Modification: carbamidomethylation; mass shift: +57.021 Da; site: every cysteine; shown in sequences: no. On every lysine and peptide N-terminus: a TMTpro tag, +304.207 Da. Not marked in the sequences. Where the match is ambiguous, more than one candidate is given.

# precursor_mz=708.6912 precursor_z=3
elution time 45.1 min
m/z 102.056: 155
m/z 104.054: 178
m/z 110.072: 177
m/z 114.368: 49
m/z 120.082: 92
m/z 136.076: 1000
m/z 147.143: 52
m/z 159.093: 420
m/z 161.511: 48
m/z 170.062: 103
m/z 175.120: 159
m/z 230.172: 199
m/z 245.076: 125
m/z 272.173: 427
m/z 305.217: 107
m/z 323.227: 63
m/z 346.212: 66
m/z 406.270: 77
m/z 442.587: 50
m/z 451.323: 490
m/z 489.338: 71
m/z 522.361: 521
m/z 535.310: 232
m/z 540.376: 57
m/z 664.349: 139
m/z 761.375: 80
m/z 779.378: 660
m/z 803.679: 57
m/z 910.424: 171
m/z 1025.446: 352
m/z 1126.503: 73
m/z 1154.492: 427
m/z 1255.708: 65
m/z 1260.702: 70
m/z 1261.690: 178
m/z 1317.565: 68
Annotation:
* 102.056 = imm(E)
* 104.054 = imm(M)
* 136.076 = imm(Y)
* 159.093 = imm(W)
* 305.217 = whole tag
* 346.212 = y3-NH3 2+
* 406.270 = b1
* 451.323 = y1
* 522.361 = y2
* 535.310 = b2
* 664.349 = b3
* 761.375 = b4-H2O
* 779.378 = b4
* 910.424 = b5
* 1025.446 = b6
* 1126.503 = a7
* 1154.492 = b7
* 1317.565 = b8
Candidate: TEEDMDEYVWAK (confidence 99%)
Modified residues: only the fixed ones
Monoisotopic mass: 2123.0378 Da
Precursor mass error: +6.6 ppm
Matched intensity: 72%
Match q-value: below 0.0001
Neutral mass: 2123.052 Da
Order taken from the database: V9-W10

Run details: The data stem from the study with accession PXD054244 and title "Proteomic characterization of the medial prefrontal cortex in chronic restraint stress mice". The specimen is from Mus musculus. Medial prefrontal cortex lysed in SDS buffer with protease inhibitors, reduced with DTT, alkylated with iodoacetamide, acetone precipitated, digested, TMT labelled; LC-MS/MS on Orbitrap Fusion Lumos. Experimental condition: material: medial prefrontal cortex. Digestion protease: trypsin. Spectra from Orbitrap Fusion Lumos.